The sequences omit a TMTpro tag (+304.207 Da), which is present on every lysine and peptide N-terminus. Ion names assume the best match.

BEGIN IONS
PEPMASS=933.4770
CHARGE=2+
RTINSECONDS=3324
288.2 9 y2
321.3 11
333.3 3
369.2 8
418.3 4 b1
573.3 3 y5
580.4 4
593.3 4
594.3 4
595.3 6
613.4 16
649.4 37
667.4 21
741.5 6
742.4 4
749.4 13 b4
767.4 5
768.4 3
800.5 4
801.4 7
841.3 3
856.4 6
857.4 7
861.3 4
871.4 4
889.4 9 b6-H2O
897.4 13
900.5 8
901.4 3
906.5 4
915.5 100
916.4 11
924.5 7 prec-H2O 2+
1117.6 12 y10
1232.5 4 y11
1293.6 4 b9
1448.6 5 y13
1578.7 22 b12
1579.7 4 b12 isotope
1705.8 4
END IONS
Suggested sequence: LSEDGTQEEAVDIR (highly likely)
PTMs: only the fixed ones
Calculated mass: 1864.9339 Da
Error: +3.0 ppm
Precursor neutral mass: 1864.939 Da

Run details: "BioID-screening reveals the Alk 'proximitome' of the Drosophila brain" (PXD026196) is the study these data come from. The sample comes from Drosophila melanogaster. Sample details: material: larval brain; extract: streptavidin pull-down of biotinylated proteins. The proteins were cleaved with trypsin. Acquired on Orbitrap Fusion Lumos with CID. MS2 resolution: low (0.5 m/z tolerance).